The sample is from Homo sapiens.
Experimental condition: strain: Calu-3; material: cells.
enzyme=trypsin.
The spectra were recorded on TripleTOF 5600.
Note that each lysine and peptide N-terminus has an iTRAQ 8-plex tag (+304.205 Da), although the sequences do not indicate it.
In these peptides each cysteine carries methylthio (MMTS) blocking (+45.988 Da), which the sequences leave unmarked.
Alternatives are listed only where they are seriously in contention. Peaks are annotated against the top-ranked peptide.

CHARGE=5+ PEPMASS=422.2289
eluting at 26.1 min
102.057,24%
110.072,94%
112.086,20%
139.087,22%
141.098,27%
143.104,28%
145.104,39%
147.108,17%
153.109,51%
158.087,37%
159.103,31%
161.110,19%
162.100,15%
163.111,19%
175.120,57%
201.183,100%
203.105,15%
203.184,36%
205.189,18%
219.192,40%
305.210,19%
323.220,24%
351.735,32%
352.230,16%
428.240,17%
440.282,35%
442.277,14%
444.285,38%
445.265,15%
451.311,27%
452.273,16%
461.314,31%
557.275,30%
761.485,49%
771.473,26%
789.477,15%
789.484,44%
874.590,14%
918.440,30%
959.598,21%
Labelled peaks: immonium E = 102.06; immonium R-NH3 = 112.09; y1 = 175.12; b3^2+ = 351.74; y3-NH3 = 428.24; y3 = 445.27; b1 = 461.31; y4-NH3 = 557.28; b4-H2O = 771.47; b4 = 789.48; y7 = 918.44; b6 = 959.60
Leading candidate: RLQSIGTENTEENRR, probability 0.99
Matched intensity: 28%
Backbone bonds with an ion: 7 of 14
Residues the ladder does not order: L2-Q3, I5-G6, T7-E8, N9-E12, N13-R14